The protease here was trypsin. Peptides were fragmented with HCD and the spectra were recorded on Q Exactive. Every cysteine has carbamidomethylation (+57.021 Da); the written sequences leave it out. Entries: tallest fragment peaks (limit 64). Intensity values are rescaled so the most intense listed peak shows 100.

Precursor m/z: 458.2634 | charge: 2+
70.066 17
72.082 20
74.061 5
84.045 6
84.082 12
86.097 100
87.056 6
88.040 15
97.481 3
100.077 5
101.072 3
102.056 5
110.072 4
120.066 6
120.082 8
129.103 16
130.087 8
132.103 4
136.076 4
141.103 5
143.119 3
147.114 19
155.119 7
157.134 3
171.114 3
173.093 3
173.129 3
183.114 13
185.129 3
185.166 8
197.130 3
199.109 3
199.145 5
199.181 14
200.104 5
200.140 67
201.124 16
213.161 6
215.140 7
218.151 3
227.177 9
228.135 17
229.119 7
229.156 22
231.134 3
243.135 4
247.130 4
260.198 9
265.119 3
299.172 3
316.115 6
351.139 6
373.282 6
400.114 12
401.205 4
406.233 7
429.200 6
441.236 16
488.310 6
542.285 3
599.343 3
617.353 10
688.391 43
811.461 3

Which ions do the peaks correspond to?
- y1, 147.11
- y2, 260.20
- y3, 373.28
- y4, 488.31
- y5, 617.35
- y6, 688.39
- b2, 228.14
- b3, 299.17
- y1-18, 129.10
- y1-17, 130.09
- y5-18, 599.34
- a1, 87.06
- a2, 200.14
- int LA-28, 157.13
- int LA, 185.13
- int IL-28, 199.18
- int DI-28, 201.12
- int IL, 227.18
- int DI, 229.12
- int AED, 316.12
- int LAED, 429.20
- Imm-E-18, 84.05
- Imm-K-17, 84.08
- Imm-L/I, 86.10
- Imm-D, 88.04
- Imm-E, 102.06

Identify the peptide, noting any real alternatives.
NLAEDILK - 85% or NIAEDLIK - 10%